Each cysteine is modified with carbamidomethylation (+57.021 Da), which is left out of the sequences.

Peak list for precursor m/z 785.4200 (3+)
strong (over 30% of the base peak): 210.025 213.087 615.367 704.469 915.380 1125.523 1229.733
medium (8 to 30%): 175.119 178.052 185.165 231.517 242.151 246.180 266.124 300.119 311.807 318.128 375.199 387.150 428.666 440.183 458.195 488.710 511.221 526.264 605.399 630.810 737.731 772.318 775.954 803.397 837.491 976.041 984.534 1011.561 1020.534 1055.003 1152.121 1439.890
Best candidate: (+42.01)-TSSSSSAHQPLPADNKVVIFVK [0.90]
Theoretical neutral mass: 2353.2278 Da
Intensity explained: 65%
Backbone bonds with an ion: 7 of 21
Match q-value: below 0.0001
Protein: Prostaglandin reductase 2 (CELE_M106.3, Q0G840)
Residues: 10-31
Order not fixed by the main ion series: S4-Q9, P10-L11, P12-K16, V18-F20, V21-K22
Fragment annotation:
- y2 +VK, 246.180
- y5 +VIF, 605.399
- y6 +V, 704.469
- y11, 1229.733
- y11++, 615.367
- y13 +PL, 1439.890
- y21+++, 737.731
- b3 +(+42.01)-TSS, 318.128
- b9, 915.380
- b9++, 458.195
- b11 +PL, 1125.523
- y14-NH3++, 775.954
- b2-H2O, 213.087
- b3-H2O, 300.119
- b4-H2O, 387.150
- int HQ, 266.124
- int PADNK, 526.264

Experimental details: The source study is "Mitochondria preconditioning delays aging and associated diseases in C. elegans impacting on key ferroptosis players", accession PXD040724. The biological material was derived from Caenorhabditis elegans. The study asks whether mild iron depletion, through frataxin silencing or the iron chelator bipyridine, protects C. elegans against hypoxia-, age- and proteotoxicity-induced neuromuscular decline, possibly by counteracting ferroptosis. Proteomics of worm lysates was used to examine the mechanism. Sample details: material: whole worms; extract: tryptic digest of worm lysate. The peptides result from digestion with trypsin. Tandem mass spectra were obtained on Q Exactive.